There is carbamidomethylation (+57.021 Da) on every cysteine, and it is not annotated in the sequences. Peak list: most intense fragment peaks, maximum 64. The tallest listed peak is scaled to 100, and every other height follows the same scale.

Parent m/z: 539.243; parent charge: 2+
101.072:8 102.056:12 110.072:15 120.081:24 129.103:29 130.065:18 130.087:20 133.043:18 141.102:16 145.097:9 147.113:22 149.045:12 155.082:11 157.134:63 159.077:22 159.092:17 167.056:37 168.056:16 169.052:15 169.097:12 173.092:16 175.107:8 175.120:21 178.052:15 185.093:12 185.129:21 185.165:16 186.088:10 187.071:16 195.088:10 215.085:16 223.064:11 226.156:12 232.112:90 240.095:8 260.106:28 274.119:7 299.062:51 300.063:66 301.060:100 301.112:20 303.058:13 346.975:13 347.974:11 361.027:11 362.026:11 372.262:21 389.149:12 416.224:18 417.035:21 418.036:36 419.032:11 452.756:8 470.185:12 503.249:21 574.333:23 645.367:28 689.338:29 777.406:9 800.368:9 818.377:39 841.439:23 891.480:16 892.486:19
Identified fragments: 232.11 is a2, 818.38 is y7, 689.34 is y6, 260.11 is b2, 175.12 is y1, 503.25 is y5, 133.04 is a1, 416.22 is y4, 159.09 is imm W, 389.15 is b3, 102.06 is imm E, 800.37 is y7-H2O
Sequences that fit:
1. CVEWSPSGR, 99%
Modifications: only the fixed ones
Elemental formula: C45H68N14O15S
Intensity explained: 23%
Cleavages seen: 5 of 8
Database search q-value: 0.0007
Precursor neutral mass: 1076.471 Da
Order taken from the database: C1-V2, P6-G8

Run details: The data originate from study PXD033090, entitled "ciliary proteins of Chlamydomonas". The specimen is from Chlamydomonas reinhardtii. Conditions of this sample: strain: 21gr (CC-1690, mt+); genotype: wild type; material: cilia. The digest was prepared with trypsin. Instrument used: Q Exactive HF. Fragmentation used: HCD.